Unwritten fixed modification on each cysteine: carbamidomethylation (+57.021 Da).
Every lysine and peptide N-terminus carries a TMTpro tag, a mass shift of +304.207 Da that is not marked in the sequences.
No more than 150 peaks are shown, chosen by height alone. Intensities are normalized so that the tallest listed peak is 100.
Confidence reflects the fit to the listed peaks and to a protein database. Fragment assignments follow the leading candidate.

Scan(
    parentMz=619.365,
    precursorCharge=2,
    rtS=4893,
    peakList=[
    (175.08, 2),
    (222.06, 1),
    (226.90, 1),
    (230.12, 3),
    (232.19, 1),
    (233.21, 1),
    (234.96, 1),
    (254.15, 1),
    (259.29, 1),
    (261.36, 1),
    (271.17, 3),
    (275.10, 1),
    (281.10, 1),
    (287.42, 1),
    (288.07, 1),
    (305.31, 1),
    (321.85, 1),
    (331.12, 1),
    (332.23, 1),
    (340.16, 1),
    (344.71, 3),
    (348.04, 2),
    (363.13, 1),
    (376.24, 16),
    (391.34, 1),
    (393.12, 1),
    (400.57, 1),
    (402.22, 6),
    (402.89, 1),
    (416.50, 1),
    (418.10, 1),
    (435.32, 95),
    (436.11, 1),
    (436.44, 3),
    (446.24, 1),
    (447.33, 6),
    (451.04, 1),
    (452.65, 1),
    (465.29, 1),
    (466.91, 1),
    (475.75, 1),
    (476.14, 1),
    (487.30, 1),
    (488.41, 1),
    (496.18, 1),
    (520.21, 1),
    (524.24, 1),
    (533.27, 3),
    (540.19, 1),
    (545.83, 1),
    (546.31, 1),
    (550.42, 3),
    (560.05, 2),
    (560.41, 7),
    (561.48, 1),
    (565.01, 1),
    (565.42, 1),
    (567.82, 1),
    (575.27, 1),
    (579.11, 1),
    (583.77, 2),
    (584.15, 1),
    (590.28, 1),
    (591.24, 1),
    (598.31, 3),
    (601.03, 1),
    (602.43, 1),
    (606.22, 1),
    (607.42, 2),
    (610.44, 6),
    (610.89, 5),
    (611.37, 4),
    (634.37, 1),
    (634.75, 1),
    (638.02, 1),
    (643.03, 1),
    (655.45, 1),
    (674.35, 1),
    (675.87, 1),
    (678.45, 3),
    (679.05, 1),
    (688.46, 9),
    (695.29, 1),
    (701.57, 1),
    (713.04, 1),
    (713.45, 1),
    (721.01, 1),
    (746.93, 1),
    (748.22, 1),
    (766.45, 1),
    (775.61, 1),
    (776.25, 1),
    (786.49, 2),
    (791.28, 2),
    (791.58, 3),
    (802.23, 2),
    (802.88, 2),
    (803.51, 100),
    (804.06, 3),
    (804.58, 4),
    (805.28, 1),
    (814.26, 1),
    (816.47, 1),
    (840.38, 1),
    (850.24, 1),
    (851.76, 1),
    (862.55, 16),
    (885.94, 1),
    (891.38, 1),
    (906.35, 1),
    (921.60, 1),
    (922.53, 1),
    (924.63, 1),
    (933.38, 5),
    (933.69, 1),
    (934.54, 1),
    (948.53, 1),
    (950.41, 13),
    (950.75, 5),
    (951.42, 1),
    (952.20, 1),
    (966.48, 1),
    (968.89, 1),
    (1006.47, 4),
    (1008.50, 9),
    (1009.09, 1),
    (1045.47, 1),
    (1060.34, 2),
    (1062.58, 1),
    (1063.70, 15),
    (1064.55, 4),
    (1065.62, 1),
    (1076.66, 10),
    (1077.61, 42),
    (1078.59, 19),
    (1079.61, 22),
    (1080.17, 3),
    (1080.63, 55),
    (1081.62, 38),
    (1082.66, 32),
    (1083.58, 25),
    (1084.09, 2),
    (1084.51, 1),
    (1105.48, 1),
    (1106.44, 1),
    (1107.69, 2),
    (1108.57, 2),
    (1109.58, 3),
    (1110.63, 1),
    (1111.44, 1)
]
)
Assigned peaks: 435.32: y3 | 550.42: y4 | 678.45: y5 | 791.58: y6 | 862.55: y7 | 376.24: b1 | 447.33: b2 | 560.41: b3 | 688.46: b4 | 803.51: b5 | 950.41: b6 | 1063.70: b7 | 271.17: y2-NH3 | 533.27: y4-NH3 | 610.44: p-H2O²⁺ | 561.48: b3 M+1 | 1064.55: b7 M+1
Top hit: AALQDFLR - 99%
PTMs: only the fixed ones
Molecular formula: C50[13C]7H93N13[15N]2O15
Bond coverage: 7 of 7
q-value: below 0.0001
Protein's organism: Streptomyces formicae
Neutral mass: 1236.715 Da
Stretches of unproven order: none

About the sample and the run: The biological material was derived from Streptomyces formicae. Recorded for this sample: material: whole-cell biomass; medium: SFM agar; time: 5 days growth. Peptides were generated by digestion with trypsin. These are CID spectra acquired on Orbitrap Eclipse. Fragment masses are of low resolution, good to about 0.5 m/z.